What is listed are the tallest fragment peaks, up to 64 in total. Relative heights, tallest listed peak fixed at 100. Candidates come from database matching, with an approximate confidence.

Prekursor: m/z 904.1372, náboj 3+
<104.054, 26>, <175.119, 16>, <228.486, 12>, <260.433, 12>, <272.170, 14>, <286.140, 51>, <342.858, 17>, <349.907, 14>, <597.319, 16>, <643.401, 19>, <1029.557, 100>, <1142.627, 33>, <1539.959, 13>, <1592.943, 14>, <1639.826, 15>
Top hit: DGIVGETNPNIEMVVIGDVDLEILR
Match probability: 60%
Other candidates: something else (40%)
Precursor neutral mass: 2709.390 Da
Interpreted peaks: 104.054 Imm-M | 175.119 y1 | 286.140 b3 | 1029.557 y9 | 1142.627 y10

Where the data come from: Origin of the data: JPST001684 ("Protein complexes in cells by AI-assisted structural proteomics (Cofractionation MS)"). Origin (species): Bacillus subtilis subsp. subtilis str. 168. Sample conditions: strain: 168. The protease used was trypsin. Source instrument: Q Exactive.